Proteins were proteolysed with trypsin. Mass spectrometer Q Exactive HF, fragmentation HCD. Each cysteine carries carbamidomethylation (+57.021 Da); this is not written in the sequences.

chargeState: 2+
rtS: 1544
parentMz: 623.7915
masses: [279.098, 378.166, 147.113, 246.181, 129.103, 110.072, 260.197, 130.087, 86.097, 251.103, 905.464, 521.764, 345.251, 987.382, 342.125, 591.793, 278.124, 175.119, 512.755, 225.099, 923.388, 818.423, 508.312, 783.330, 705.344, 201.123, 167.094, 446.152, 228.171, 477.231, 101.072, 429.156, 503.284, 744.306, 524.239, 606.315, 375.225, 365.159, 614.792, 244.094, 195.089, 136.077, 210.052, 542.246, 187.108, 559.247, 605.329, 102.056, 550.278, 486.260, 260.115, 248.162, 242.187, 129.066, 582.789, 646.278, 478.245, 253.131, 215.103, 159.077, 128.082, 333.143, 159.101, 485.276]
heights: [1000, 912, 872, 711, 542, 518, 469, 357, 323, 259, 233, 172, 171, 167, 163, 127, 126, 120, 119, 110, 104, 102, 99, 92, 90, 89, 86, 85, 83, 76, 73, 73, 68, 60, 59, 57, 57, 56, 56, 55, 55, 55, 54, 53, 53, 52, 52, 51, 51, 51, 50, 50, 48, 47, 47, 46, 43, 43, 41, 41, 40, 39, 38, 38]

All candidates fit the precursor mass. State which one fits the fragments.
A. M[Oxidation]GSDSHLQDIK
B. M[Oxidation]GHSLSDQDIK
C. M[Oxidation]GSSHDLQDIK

Answer: B (M[Oxidation]GHSLSDQDIK).

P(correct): 99%
Assignments: 86.097 [immonium L/I], 101.072 [immonium Q], 110.072 [immonium H], 129.103 [y1-H2O], 130.087 [y1-NH3], 147.113 [y1], 167.094 [int. GH-CO], 195.089 [int. GH], 201.123 [int. SL], 225.099 [int. HS], 242.187 [y2-H2O], 244.094 [int. DQ], 260.197 [y2], 278.124 [b3-CH4SO], 342.125 [b3], 365.159 [b4-CH4SO], 375.225 [y3], 429.156 [b4], 446.152 [int. SDQD], 478.245 [b5-CH4SO], 485.276 [y4-H2O], 486.260 [y4-NH3], 503.284 [y4], 512.755 [y9-H2O++], 521.764 [y9++], 524.239 [b5-H2O], 542.246 [b5], 550.278 [y10++], 591.793 [precursor-CH4SO++], 614.792 [precursor-H2O++], 705.344 [y6], 744.306 [b7], 818.423 [y7], 905.464 [y8], 923.388 [b9-CH4SO], 987.382 [b9]